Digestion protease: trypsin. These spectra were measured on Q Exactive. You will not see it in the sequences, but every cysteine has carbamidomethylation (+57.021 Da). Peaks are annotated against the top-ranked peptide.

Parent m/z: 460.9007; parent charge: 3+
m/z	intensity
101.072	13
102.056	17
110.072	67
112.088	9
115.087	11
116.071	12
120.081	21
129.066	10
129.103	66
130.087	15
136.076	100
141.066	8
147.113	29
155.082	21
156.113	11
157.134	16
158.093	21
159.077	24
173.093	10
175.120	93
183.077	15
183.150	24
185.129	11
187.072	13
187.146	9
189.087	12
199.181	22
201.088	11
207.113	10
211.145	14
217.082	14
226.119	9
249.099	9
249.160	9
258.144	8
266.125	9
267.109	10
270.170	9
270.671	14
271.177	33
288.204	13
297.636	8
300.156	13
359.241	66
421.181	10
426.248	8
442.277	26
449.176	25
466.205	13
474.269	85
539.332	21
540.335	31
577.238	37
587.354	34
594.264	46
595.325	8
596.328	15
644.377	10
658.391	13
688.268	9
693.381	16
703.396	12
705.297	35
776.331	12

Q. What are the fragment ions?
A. y1 +R 175.120; y2 +L 288.204; y3 +A 359.241; y4 +D 474.269; y5 +L 587.354; y6 +A 658.391; b2 +EA 201.088; y1-17 158.093; y2-17 271.177; b2-18 183.077; b4-18 449.176; b5-18 577.238; b6-18 705.297; b7-18 776.331; a1 102.056; a2 173.093; internal AL-28 157.134; internal DA-28 159.077; internal AL 185.129; internal DA 187.072; internal EH-18 249.099; internal HQ 266.125; internal EH 267.109; internal ALD 300.156; internal AEHQ 466.205; Imm-Q 101.072; Imm-H 110.072; Imm-R-17 112.088

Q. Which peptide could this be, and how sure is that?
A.
1. EAEHQQALDALR (prob. 0.99)

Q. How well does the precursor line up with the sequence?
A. The error is +0.7 ppm relative to the theoretical m/z of 460.9004.

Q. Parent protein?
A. ELK domain-containing protein (NCU04826, Q7S6K9), residues 828 to 839.